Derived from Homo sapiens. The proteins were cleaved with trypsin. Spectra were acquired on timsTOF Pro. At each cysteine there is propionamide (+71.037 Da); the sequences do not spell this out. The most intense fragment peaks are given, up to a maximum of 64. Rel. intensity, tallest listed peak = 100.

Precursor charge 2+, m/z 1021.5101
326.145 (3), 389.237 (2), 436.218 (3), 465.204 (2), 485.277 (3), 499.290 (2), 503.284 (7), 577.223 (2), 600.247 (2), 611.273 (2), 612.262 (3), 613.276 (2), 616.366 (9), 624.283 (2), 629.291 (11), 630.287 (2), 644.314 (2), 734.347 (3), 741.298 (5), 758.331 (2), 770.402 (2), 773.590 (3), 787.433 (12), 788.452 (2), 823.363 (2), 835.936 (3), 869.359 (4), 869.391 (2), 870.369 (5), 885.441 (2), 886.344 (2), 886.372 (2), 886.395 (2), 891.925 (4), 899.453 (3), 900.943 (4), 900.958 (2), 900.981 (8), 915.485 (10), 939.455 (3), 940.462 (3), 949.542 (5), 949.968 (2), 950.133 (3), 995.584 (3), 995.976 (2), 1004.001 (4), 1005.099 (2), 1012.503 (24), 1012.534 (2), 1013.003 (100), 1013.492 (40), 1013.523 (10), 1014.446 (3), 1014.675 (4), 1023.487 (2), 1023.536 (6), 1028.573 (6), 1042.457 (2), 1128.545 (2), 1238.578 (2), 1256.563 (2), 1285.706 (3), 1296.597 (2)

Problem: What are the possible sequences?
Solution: QNEKEEQQLQGNINELK 99%

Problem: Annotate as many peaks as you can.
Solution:
389.237 y3
503.284 y4
616.366 y5
787.433 y7
915.485 y8
1028.573 y9
835.936 y14++
629.291 b5
758.331 b6
886.395 b7
1014.446 b8
891.925 b15++
485.277 y4-H2O
770.402 y7-NH3
611.273 b5-H2O
612.262 b5-NH3
741.298 b6-NH3
869.359 b7-NH3
1238.578 b10-NH3
939.455 b16-H2O++
1012.503 precursor-H2O++
1013.003 precursor-NH3++

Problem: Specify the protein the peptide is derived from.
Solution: Early endosome antigen 1 (EEA1, Q15075), residues 949 to 965.

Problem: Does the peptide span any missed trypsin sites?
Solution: Yes; the enzyme missed 1, after K4.